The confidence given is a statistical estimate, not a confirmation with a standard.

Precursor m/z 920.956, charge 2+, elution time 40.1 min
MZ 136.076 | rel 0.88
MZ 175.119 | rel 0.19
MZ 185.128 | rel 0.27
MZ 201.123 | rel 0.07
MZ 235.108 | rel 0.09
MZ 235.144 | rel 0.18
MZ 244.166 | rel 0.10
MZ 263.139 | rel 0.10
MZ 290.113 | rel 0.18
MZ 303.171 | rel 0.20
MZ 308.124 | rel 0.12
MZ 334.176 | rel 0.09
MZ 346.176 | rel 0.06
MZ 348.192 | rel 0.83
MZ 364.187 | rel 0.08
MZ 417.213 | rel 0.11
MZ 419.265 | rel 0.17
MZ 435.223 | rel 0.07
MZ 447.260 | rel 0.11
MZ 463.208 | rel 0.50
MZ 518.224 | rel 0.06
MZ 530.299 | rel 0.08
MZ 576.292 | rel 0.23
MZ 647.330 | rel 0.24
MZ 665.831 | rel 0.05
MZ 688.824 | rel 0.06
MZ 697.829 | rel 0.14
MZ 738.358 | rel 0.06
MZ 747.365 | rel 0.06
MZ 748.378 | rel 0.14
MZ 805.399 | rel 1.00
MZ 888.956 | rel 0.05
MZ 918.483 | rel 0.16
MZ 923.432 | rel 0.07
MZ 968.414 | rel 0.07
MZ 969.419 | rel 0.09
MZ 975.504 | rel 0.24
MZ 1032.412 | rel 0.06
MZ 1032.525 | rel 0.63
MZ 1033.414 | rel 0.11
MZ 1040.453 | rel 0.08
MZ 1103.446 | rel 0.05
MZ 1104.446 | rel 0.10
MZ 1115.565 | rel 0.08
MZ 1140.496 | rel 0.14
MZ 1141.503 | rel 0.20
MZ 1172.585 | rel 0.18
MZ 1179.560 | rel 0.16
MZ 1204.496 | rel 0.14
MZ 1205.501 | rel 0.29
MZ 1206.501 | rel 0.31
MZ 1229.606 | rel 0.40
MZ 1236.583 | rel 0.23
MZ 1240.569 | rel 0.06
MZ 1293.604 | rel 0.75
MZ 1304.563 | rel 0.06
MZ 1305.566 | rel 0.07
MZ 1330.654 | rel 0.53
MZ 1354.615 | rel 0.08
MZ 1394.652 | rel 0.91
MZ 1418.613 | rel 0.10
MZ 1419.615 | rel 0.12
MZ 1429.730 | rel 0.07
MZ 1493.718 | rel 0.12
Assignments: y1 +R = 175.119; y3 +C[Carbamidomethyl]Q = 463.208; y4 +I = 576.292; y5 +A = 647.330; y6 +T = 748.378; y7 +G = 805.399; y8 +I = 918.483; y9 +G = 975.504; y10 +G = 1032.525; y11 +M[Oxidation] = 1179.560; y12 +G = 1236.583; y13 +G = 1293.604; y14 +T = 1394.652; y14^2+ = 697.829; y15 +V = 1493.718; y15^2+ = 747.365; b2 +IA = 185.128; b3 +Y = 348.192; b4 +V = 447.260; b10 = 923.432; y11-CH4SO = 1115.565; y12-CH4SO = 1172.585; y13-CH4SO = 1229.606; y14-CH4SO = 1330.654; y14-CH4SO^2+ = 665.831; y14-H2O^2+ = 688.824; y15-CH4SO = 1429.730; y15-H2O^2+ = 738.358; b5-H2O = 530.299; a4 = 419.265; p-CH4SO^2+ = 888.956; int. VT = 201.123; int. AY = 235.108; int. YV-CO = 235.144; int. YV = 263.139; int. AYV = 334.176; int. YVT-H2O = 346.176; int. YVT = 364.187; int. AYVT = 435.223; imm(Y) = 136.076
Call: IAYVTGGM[Oxidation]GGIGTAIC[Carbamidomethyl]QR
Match probability: 99%
PTMs: oxidation on M8 and carbamidomethylation on C16
Chemical formula: C77H129N23O25S2
Explained intensity: 78%
Cleavages seen: 15 of 17
Protein's organism: Cupriavidus necator
Observed mass: 1839.897 Da
Order not fixed by the main ion series: I1-A2, C16-Q17
Further peaks fit a co-eluting peptide: GSYLNVTAGTM[Oxidation]EEMYR/2 at m/z 919.41, with b3 = 308.124; y8 = 1032.412; y9 = 1103.446; y10 = 1204.496

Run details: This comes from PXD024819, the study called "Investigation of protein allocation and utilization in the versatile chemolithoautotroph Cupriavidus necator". Sample source (organism): Cupriavidus necator H16. Experimental condition: strain: H16 (DSM 428); genome: GCA_000009285.2; material: whole cells; setting: chemostat steady state; medium: minimal medium, ammonium limitation (fructose carbon source); dilution rate: 0.20 per hour. Proteins were digested with trypsin. Instrument and fragmentation method: Q Exactive HF, HCD.